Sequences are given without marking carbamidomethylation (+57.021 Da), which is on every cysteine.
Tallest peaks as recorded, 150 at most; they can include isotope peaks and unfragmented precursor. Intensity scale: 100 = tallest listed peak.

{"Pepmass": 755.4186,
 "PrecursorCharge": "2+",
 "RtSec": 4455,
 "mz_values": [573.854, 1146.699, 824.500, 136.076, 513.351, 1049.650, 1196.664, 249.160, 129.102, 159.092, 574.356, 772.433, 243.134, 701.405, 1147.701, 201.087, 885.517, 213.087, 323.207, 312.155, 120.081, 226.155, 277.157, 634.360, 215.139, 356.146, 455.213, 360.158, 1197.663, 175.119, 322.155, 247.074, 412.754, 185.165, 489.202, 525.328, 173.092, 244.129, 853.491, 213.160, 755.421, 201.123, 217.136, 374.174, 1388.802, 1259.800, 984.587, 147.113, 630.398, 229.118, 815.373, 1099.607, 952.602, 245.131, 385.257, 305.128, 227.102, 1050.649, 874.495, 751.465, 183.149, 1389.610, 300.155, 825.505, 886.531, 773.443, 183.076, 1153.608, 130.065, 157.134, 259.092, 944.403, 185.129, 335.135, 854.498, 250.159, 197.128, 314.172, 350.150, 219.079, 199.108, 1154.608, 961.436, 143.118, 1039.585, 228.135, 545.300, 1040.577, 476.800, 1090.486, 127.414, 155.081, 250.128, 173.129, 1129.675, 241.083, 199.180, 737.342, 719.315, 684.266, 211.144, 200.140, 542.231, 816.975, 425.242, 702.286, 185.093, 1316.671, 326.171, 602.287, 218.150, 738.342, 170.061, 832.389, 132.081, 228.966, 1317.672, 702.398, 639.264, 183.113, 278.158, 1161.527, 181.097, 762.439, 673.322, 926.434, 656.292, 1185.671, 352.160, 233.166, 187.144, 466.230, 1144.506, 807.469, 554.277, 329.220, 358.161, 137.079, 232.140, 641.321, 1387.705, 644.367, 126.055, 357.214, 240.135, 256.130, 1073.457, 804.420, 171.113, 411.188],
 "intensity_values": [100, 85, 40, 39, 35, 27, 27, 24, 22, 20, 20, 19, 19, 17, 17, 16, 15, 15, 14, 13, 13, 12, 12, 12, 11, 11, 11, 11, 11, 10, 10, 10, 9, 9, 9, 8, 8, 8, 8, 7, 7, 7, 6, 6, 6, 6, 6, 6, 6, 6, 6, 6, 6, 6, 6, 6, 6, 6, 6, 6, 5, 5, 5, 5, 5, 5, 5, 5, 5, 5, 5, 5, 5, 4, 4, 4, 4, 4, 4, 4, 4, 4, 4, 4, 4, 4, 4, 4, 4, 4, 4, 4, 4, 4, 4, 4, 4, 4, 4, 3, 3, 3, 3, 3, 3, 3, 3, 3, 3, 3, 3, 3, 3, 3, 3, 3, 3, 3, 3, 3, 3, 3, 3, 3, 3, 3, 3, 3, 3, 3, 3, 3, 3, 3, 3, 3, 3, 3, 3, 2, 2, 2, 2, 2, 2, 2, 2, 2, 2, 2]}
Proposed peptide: EALPDVLAGVAEIGR
Est. probability: 0.90
PTMs: none | Matched intensity: 12% | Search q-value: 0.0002 | Precursor neutral mass: 1508.823 Da
Matched peaks:
173.092,a2
175.119,y1
183.076,b2-H2O
201.087,b2
232.140,y2
314.172,b3
545.300,y5
644.367,y6
755.421,prec²⁺
772.433,y8
773.443,y8 iso1
885.517,y9
984.587,y10
1099.607,y11
1196.664,y12
1197.663,y12 iso1
Probable second peptide in the scan: WYNGPTLEEALDMLEIPPKPVDKPLR (4+, m/z 756.15): b2 350.150, y3 385.257, y4 513.351, b6 719.315, y7 824.500, y9 1049.650, b9 1090.486, y10 1146.699, b10 1161.527

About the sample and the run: Experimental condition: organism: Metallosphaera javensis; material: whole cells; treatment: none (host monoculture). Digestion enzyme: trypsin. For these measurements the instrument was Orbitrap Exploris 480 and fragmentation was done by HCD.